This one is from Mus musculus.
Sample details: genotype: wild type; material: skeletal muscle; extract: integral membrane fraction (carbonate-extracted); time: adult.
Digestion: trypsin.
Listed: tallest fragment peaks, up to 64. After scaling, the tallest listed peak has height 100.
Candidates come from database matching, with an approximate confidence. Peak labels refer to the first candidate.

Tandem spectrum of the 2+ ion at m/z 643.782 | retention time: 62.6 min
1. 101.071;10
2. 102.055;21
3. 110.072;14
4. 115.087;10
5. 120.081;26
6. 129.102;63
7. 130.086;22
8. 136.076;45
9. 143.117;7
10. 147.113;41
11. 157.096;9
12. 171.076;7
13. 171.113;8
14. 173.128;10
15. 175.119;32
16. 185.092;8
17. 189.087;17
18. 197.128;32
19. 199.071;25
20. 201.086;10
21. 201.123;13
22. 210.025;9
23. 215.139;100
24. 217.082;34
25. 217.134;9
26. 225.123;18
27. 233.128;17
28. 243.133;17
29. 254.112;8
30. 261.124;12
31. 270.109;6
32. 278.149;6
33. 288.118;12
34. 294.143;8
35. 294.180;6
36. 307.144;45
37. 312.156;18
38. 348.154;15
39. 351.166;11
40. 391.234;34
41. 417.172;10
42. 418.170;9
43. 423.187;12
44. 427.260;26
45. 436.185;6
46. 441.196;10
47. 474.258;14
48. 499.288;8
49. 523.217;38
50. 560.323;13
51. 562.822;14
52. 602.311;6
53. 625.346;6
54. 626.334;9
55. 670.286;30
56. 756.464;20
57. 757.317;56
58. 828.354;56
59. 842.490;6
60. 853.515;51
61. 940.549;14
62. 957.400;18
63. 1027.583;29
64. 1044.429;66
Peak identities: y1 at 147.113, y2 at 307.144, y3 at 436.185, y4 at 523.217, y5 at 670.286, y6 at 757.317, y7 at 828.354, y8 at 957.400, y9 at 1044.429, b2 at 243.133, y1-H2O at 129.102, y1-NH3 at 130.086, y3-H2O at 418.170, b2-H2O at 225.123, b3-H2O at 312.156, b4-H2O at 441.196, a1 at 102.055, a2 at 215.139, LS-CO internal at 173.128, SE-CO internal at 189.087, SE-H2O internal at 199.071, EA internal at 201.086, LS internal at 201.123, SE internal at 217.082, SEA-H2O internal at 270.109, SEA internal at 288.118, immonium F at 120.081
Call: ELSEASFSEC(+57.02)K
Estimated confidence: 0.99
Modifications: carbamidomethylation on C10
Calculated mass: 1285.5496 Da
Share of listed intensity explained: 59%
Backbone bonds with an ion: 9 of 10
Protein: Leucine-rich repeat-containing protein 38 (Lrrc38, A2VDH3)
Residues: 234-244
Precursor neutral mass: 1285.549 Da